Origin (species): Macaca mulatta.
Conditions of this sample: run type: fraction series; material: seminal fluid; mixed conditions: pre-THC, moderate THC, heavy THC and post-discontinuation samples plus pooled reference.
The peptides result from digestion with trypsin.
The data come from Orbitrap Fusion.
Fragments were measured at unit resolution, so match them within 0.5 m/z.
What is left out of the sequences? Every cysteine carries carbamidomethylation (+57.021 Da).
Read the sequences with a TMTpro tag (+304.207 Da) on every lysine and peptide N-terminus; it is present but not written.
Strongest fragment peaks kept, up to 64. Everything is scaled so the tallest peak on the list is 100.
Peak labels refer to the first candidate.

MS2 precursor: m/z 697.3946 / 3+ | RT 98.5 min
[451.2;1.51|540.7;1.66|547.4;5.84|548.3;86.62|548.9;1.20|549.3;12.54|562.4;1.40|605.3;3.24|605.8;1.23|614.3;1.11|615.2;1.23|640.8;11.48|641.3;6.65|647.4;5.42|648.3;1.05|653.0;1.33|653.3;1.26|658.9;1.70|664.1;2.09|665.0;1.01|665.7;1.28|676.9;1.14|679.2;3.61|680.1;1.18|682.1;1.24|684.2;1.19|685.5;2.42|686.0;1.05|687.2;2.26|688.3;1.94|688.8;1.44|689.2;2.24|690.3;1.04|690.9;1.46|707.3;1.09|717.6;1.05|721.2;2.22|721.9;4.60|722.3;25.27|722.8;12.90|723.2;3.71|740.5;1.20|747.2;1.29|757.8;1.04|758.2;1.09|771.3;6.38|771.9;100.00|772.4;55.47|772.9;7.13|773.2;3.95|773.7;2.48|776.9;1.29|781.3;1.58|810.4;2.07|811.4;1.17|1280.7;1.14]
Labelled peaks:
- y2, 548.3
- b8^2, 605.3
- b9^2, 640.8
- y3, 647.4
- y3 13C, 648.3
- b10^2, 722.3
- b11^2, 771.9
- y4, 810.4
- y4 13C, 811.4
Call: FSALELDEAYVPK
ID confidence: 99%
Other possibilities: none
Molecular formula: C85[13C]14H154N16[15N]4O28
Matched intensity: 57%
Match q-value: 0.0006
Specificity: one end was not made by the enzyme
Order not fixed by the main ion series: F1-E8, P12-K13